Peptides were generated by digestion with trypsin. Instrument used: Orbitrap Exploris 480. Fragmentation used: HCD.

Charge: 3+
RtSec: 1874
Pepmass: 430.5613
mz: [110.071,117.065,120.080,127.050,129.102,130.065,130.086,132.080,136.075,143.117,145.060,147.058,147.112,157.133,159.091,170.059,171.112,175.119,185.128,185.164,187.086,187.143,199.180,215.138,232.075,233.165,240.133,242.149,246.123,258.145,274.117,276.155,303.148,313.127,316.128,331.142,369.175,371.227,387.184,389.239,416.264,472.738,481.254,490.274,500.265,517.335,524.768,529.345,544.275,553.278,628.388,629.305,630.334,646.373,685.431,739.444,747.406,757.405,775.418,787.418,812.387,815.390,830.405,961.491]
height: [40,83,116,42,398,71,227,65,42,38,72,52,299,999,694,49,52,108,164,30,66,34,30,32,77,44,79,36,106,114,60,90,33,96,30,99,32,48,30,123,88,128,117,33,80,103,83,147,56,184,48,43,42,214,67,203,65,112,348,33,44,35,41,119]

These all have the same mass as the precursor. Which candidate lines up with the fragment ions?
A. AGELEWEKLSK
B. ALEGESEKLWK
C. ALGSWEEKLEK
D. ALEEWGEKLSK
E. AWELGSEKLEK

Candidate C: ALGSWEEKLEK.

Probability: 0.99
Fragment annotation:
* 147.112 = y1
* 276.155 = y2
* 389.239 = y3
* 517.335 = y4
* 646.373 = y5
* 775.418 = y6
* 961.491 = y7
* 481.254 = y7++
* 524.768 = y8++
* 553.278 = y9++
* 185.128 = b2
* 242.149 = b3
* 129.102 = y1-H2O
* 130.086 = y1-NH3
* 258.145 = y2-H2O
* 130.065 = y2-NH3++
* 371.227 = y3-H2O
* 757.405 = y6-H2O
* 472.738 = y7-NH3++
* 544.275 = y9-H2O++
* 157.133 = a2
* 117.065 = int GS-CO
* 127.050 = int GS-H2O
* 143.117 = int LG-CO
* 145.060 = int GS
* 171.112 = int LG
* 246.123 = int SW-CO
* 274.117 = int SW
* 313.127 = int GSW-H2O
* 316.128 = int WE
* 331.142 = int GSW
* 369.175 = int EEK-H2O
* 387.184 = int EEK
* 159.091 = Imm-W